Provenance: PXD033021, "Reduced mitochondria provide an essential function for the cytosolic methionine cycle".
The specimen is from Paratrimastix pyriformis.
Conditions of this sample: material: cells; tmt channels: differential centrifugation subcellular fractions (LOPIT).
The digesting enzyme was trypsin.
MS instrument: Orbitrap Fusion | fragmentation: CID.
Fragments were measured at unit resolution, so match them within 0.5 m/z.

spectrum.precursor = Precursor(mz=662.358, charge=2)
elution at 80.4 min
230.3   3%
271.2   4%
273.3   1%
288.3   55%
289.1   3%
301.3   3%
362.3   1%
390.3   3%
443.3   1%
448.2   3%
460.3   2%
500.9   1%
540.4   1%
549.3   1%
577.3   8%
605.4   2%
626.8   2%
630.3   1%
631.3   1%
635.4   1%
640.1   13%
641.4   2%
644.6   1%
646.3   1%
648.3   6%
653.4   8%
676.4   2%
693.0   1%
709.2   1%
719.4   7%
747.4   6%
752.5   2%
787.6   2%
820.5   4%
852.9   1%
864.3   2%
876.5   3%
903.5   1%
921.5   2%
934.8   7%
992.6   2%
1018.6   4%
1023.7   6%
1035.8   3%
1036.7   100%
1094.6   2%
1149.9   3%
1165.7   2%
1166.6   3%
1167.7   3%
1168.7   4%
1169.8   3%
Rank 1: (tmt)-AFEAATTDLR (99%)
Modifications: a TMT 6/10/11-plex tag on the N-terminus; Molecular formula: C55[13C]4H95N14[15N]O19; Theoretical neutral mass: 1322.7033 Da; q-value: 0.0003; From protein: peptidylprolyl isomerase (PAPYR_11920, A0ABQ8U2W1); Location: 325-334; Protein's organism: Paratrimastix pyriformis; Neutral mass: 1322.701 Da; Order not shown by the fragments: L9-R10
Annotated peaks:
271.2: y2-NH3+
288.3: y2+
301.3: b1+
448.2: b2+
577.3: b3+
648.3: b4+
653.4: precursor-H2O++
719.4: b5+
747.4: y7+
820.5: b6+
876.5: y8+
921.5: b7+
1018.6: b8-H2O+
1023.7: y9+
1036.7: b8+